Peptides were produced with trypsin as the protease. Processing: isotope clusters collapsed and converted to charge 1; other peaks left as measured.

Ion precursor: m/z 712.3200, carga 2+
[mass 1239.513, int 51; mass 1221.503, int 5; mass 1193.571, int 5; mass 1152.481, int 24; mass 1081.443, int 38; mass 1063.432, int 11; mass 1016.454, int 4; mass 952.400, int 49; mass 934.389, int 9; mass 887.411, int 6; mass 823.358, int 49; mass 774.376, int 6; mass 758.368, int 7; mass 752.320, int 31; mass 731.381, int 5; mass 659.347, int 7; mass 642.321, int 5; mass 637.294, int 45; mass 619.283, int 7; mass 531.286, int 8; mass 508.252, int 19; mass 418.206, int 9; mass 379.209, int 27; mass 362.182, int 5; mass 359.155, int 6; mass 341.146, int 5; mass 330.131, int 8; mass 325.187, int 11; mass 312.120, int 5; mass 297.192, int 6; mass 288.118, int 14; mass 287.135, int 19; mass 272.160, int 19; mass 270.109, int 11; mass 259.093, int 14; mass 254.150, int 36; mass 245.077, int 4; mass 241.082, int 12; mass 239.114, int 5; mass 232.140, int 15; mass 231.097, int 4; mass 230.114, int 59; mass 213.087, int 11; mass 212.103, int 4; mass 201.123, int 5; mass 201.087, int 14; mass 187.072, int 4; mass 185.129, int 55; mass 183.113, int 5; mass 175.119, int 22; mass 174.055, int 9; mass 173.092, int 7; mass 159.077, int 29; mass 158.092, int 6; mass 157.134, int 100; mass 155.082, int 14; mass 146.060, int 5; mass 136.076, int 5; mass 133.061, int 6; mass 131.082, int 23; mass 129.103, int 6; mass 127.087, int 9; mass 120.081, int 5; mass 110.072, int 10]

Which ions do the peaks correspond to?
* 157.134 = a2
* 185.129 = b2
* 1239.513 = y11
* 823.358 = y7
* 952.400 = y8
* 637.294 = y5
* 1081.443 = y9
* 254.150 = b3-H2O
* 752.320 = y6
* 159.077 = int. SA
* 379.209 = y3
* 1152.481 = y10
* 131.082 = int. SA-CO
* 175.119 = y1
* 272.160 = b3
* 508.252 = y4
* 232.140 = y2
* 259.093 = int. EE
* 201.087 = int. AE
* 288.118 = int. SAE
* 241.082 = int. EE-H2O
* 1063.432 = y9-H2O
* 270.109 = int. SAE-H2O
* 325.187 = b4-H2O
* 934.389 = y8-H2O
* 330.131 = int. AEE
* 619.283 = y5-H2O
* 173.092 = int. AE-CO
* 158.092 = y1-NH3
* 201.123 = int. LS
* 362.182 = y3-NH3
* 1221.503 = y11-H2O
* 120.081 = imm(F)
* 312.120 = int. AEE-H2O
* 183.113 = int. LS-H2O
* 231.097 = int. EE-CO
* 187.072 = int. AD
* 245.077 = int. DE

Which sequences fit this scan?
ALSAEEADEEFGR - very high, 99%